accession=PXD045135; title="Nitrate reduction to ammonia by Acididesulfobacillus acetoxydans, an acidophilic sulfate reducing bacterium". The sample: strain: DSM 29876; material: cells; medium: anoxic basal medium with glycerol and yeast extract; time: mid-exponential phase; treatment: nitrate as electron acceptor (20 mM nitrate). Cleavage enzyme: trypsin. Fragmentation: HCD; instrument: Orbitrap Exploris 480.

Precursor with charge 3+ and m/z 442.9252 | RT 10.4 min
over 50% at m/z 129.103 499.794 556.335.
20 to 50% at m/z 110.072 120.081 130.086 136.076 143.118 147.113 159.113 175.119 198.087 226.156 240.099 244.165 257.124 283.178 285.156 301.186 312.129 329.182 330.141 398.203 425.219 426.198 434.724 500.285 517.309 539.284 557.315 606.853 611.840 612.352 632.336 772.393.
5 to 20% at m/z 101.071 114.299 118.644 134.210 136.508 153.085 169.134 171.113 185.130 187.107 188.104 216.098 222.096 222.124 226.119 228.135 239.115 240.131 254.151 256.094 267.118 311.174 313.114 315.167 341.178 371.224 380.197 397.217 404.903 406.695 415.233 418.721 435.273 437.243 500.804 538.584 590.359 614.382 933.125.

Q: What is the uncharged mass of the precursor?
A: 1325.754 Da, i.e. (m/z − 1.00728) × 3.

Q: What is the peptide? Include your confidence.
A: NTLEKLERPAR
Match confidence: 0.99

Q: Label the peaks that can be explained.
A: 175.119 [y1], 188.104 [a2], 198.087 [b2-H2O], 216.098 [b2], 301.186 [a3], 311.174 [b3-H2O], 329.182 [b3], 371.224 [y6^2], 435.273 [y7^2], 437.243 [precursor-NH3^3], 499.794 [y8^2], 556.335 [y9^2], 606.853 [y10^2]

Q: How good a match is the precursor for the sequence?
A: Calculated m/z: 442.9211; error: +9.2 ppm.

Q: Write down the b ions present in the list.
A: b2 and b3.

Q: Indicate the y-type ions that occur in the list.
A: y1, y6, y7, y8, y9 and y10.

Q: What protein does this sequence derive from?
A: HD/PDEase domain protein (DEACI_2357, A0A8S0X5I9), residues 48 to 58.